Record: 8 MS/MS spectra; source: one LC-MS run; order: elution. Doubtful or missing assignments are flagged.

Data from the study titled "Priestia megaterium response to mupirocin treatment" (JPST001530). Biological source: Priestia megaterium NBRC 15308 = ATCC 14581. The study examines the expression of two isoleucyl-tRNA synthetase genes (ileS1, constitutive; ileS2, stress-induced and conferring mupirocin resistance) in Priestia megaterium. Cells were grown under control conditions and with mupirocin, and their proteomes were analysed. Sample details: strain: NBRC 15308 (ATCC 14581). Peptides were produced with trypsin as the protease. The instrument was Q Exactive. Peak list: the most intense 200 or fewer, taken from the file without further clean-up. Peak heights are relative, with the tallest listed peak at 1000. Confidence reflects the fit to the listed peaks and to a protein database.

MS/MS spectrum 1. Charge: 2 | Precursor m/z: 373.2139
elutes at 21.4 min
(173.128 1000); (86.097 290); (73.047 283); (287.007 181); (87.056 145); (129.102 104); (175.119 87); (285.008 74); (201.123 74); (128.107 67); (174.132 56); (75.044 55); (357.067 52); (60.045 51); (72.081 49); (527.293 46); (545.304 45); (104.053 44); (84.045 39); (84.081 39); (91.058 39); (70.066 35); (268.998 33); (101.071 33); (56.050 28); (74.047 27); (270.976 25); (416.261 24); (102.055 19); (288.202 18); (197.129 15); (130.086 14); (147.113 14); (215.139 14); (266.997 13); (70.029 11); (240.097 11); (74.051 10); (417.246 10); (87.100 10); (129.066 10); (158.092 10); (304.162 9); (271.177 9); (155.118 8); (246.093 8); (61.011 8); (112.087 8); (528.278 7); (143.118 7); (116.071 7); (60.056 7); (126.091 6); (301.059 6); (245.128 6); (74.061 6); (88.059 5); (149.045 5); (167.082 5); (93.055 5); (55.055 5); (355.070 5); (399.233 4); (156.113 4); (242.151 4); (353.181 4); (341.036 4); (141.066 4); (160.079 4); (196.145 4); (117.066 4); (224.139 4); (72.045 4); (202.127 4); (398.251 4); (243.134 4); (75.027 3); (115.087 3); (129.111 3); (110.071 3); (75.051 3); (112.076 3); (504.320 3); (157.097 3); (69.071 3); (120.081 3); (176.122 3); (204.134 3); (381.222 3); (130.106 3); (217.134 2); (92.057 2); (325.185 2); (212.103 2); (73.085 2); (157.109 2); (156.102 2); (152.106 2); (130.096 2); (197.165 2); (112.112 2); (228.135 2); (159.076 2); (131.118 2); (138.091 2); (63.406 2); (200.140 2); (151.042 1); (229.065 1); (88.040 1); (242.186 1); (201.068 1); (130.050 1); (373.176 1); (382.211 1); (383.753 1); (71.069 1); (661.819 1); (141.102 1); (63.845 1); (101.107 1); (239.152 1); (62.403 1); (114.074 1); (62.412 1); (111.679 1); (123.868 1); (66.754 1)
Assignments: no assignments
Plausible peptides: unassigned
Measured neutral mass: 744.413 Da

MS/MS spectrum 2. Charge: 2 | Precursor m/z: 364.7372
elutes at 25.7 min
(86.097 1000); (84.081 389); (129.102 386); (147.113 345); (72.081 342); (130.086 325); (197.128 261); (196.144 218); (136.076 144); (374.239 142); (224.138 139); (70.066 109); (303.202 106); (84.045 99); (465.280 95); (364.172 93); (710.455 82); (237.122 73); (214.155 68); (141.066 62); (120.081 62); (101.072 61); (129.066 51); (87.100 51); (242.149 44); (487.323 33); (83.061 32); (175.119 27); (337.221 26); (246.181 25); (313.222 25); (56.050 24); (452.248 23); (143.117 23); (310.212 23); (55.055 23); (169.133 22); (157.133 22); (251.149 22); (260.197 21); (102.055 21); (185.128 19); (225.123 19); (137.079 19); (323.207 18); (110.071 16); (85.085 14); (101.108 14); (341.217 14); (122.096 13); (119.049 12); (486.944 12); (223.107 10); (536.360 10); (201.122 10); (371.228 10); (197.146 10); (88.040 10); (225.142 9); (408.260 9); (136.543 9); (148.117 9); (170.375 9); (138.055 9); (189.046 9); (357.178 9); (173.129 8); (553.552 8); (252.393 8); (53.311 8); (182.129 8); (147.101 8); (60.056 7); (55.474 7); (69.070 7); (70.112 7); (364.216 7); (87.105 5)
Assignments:
86.097	imm(L/I)
84.081	imm(K-NH3)
129.102	y1-H2O
147.113	y1
72.081	imm(V)
130.086	y1-NH3
374.239	y4
224.138	b2-H2O
303.202	y3
84.045	imm(Q-NH3)
465.280	b5-H2O
214.155	a2
101.072	a1
129.066	internal AG
87.100	imm(L/I) 13C
242.149	b2
487.323	y5
337.221	b3-H2O
246.181	y2
157.133	internal LA-CO
185.128	internal LA
225.123	b2-NH3
85.085	imm(K-NH3) 13C
101.108	imm(K)
341.217	internal LAGV
225.142	b2-H2O 13C
408.260	b4-H2O
148.117	y1 13C
Plausible peptides:
- QLLAGVK: 90%
Monoisotopic mass: 727.4592 Da | Error: +0.9 ppm | Matched intensity: 70% | Measured neutral mass: 727.460 Da | Residues the ladder does not order: Q1-L2

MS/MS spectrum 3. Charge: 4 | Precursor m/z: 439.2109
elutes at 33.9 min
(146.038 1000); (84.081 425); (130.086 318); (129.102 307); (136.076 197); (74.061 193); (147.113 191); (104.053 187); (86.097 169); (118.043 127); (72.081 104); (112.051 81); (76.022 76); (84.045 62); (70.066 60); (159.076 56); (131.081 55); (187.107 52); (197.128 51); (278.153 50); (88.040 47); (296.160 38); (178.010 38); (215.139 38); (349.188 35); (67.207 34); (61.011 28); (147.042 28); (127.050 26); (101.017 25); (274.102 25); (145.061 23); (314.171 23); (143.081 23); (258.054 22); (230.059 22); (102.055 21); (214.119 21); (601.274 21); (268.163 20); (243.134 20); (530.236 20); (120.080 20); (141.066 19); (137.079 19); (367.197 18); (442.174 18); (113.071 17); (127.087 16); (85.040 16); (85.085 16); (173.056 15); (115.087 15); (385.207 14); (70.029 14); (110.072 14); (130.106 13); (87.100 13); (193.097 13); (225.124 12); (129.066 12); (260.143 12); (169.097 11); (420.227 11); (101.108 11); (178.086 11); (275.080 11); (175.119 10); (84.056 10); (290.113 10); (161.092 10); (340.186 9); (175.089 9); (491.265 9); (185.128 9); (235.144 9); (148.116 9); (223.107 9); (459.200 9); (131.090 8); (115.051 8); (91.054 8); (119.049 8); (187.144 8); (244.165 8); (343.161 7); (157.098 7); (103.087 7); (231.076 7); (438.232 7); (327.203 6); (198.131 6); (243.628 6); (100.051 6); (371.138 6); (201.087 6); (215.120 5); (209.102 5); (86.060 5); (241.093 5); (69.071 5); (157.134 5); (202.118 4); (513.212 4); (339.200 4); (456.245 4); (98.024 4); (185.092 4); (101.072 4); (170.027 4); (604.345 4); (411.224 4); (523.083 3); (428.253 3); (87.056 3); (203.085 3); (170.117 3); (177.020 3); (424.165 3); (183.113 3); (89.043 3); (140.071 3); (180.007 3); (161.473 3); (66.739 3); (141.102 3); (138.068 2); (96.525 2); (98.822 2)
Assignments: no assignments
Plausible peptides: no reliable match
Measured neutral mass: 1752.814 Da

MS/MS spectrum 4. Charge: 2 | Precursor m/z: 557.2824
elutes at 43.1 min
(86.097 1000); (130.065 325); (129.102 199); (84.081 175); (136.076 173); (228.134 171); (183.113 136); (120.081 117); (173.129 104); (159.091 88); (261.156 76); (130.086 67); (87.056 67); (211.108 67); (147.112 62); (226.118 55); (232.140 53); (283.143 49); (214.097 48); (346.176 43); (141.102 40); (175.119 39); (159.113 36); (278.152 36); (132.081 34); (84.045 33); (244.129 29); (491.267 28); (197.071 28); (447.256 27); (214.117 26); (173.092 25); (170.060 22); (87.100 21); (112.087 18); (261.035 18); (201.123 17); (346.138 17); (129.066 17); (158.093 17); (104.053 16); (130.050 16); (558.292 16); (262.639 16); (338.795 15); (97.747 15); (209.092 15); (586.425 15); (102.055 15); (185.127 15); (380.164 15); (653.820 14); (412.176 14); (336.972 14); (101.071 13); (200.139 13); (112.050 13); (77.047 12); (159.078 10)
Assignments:
86.097	imm(L/I)
129.102	y1-H2O
84.081	imm(K-NH3)
136.076	imm(Y)
228.134	b2
120.081	imm(F)
261.156	y2
130.086	y1-NH3
87.056	imm(N)
211.108	b2-NH3
147.112	y1
84.045	imm(E-H2O)
244.129	y2-NH3
447.256	y4
214.117	internal VN
87.100	imm(L/I) 13C
102.055	imm(E)
200.139	a2
Plausible peptides:
- INYFESVNK: 65%
Measured neutral mass: 1112.550 Da

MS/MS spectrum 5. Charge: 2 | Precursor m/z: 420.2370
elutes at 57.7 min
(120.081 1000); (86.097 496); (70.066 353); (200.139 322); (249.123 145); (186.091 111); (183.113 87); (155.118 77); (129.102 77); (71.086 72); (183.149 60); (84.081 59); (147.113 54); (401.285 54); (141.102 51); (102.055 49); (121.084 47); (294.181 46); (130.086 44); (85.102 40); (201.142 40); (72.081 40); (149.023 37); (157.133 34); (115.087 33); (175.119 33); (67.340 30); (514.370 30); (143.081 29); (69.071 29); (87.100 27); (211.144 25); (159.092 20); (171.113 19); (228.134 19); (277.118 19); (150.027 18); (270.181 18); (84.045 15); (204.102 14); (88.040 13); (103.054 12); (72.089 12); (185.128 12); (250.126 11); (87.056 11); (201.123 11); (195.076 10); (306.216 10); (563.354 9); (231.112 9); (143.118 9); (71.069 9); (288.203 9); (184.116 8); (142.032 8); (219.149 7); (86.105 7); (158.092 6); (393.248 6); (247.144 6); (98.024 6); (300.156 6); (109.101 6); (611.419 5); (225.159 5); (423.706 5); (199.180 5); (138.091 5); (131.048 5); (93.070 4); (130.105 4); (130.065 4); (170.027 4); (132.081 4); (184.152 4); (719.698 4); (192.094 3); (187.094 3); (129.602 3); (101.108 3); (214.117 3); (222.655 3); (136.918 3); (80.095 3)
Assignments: no assignments
Plausible peptides: no reliable match
Measured neutral mass: 838.459 Da

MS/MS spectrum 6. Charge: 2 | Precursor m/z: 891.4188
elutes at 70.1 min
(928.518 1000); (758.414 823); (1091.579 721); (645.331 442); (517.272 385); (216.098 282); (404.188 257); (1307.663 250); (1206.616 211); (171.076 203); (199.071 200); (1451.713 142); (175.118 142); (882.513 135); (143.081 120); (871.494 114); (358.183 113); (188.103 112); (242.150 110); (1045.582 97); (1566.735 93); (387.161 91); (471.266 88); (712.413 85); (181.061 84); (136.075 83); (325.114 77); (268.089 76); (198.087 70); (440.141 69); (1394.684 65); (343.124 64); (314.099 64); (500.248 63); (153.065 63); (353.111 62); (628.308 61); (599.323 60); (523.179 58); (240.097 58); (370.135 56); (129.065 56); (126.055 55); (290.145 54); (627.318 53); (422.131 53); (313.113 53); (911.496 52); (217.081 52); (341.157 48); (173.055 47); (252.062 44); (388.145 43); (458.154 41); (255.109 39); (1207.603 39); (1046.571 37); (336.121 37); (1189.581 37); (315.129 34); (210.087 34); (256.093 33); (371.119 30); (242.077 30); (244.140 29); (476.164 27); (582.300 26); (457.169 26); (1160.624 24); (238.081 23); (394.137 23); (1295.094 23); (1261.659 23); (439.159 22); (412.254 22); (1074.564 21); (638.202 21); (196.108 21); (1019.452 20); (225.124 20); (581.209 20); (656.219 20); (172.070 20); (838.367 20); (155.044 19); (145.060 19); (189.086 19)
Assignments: no assignments
Plausible peptides: unknown
Measured neutral mass: 1780.823 Da

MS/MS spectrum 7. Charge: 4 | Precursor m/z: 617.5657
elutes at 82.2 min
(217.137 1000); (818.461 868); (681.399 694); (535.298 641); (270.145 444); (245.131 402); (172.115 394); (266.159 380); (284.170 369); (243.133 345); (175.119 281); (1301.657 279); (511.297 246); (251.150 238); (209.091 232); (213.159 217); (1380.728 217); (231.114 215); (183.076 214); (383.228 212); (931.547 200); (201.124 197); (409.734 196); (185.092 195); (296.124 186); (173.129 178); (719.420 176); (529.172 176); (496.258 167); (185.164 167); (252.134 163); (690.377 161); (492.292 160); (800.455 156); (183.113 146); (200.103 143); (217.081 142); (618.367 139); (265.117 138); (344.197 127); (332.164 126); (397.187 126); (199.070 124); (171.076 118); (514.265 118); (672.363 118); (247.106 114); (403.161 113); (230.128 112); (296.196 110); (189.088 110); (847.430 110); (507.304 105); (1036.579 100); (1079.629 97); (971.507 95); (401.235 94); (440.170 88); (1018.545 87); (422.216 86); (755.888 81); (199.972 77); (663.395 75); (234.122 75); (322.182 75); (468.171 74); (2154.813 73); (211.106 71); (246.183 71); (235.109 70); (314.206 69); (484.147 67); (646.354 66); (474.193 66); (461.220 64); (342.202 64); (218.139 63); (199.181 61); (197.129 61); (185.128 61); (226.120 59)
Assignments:
217.137	a2
818.461	y7
681.399	y6
245.131	b2
266.159	y2-H2O
284.170	y2
511.297	y4
1380.728	y12
931.547	y8
409.734	y7^2
332.164	b3
514.265	b5-H2O
296.196	internal TVL-H2O
847.430	y15^2
422.216	internal HGIN
314.206	internal TVL
342.202	internal VLE
218.139	a2 13C
Plausible peptides:
- MLSTVLEPSEGNMFIHGINIHK: 90%
Monoisotopic mass: 2466.2399 Da | Error: -2.5 ppm | Matched intensity: 36% | Measured neutral mass: 2466.234 Da | Residues the ladder does not order: M1-L2, T4-E7, P8-E10, G11-F14, G17-I18, N19-I20, H21-K22

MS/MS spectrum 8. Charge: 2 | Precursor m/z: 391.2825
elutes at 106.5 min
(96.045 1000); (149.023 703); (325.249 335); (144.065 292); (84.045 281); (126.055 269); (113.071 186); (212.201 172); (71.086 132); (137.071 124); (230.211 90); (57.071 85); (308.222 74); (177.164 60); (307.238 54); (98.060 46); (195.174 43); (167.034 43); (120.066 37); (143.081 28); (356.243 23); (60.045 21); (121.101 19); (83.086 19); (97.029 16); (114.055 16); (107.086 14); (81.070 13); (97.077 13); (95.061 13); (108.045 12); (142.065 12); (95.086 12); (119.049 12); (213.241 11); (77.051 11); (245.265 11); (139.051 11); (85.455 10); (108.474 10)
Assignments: no assignments
Plausible peptides: unidentified
Measured neutral mass: 780.550 Da